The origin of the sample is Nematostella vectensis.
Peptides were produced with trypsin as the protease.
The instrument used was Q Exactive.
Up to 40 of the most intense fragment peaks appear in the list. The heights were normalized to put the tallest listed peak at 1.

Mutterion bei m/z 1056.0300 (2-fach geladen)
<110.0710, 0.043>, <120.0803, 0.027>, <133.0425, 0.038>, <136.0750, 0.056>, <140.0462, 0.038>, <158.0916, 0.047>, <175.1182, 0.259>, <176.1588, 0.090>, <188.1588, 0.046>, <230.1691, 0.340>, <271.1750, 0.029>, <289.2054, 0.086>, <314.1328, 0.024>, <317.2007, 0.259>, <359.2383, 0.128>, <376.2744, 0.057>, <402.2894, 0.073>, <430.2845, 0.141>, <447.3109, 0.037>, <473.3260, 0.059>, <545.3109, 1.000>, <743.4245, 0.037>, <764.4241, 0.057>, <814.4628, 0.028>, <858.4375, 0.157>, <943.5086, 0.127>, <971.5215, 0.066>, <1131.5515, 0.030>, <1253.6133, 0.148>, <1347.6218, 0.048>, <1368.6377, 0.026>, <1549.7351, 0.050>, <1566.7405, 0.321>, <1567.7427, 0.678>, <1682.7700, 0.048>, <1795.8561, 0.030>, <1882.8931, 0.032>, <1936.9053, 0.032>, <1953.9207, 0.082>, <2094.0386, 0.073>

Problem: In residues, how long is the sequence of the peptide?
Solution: A total of 16 residues.

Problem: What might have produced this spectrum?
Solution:
* [+229.1629]-SLDPTDLC[+57.0215]SELYEAIR (confident, 99%)

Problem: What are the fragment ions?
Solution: 175.1182 y1 | 359.2383 y3 | 764.4241 y6 | 1253.6133 y10 | 1368.6377 y11 | 1566.7405 y13 | 317.2007 b1 | 430.2845 b2 | 545.3109 b3 | 858.4375 b6 | 971.5215 b7 | 1131.5515 b8 | 1347.6218 b10 | 158.0916 y1-NH3 | 271.1750 y2-NH3 | 289.2054 a1 | 402.2894 a2 | 314.1328 int. DPT | 133.0425 imm. C(cam) | 136.0750 imm. Y | 230.1691 whole tag